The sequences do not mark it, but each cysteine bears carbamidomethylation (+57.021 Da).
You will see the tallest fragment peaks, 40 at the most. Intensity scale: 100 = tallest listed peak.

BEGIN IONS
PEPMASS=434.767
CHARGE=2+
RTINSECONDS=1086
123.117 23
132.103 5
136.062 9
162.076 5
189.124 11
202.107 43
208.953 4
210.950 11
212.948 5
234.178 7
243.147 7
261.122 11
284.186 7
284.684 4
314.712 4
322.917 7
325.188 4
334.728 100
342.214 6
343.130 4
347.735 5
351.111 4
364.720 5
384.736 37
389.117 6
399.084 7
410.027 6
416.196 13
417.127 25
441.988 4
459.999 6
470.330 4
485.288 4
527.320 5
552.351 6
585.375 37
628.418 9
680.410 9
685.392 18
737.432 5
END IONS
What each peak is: 132.103 = y1; 189.124 = y2; 325.188 = b3-NH3; 342.214 = b3; 527.320 = y5; 552.351 = b5; 680.410 = b6; 737.432 = b7
Proposed sequence: KVNPIQGL
Confidence: 90%
Modifications: none; Formula: C39H69N11O11; Cleavages seen: 4 of 7; Organism: Homo sapiens; Neutral mass: 867.519 Da; Residues the ladder does not order: K1-N3, P4-I5

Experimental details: Organism(s): Homo sapiens. Conditions of this sample: strain: A375; material: melanoma cells; extract: MHC class I immunopeptides (mild acid elution); method: Orbitrap Astral, data dependent acquisition. No protease was used to prepare these peptides. The technique used to fragment the peptides was HCD.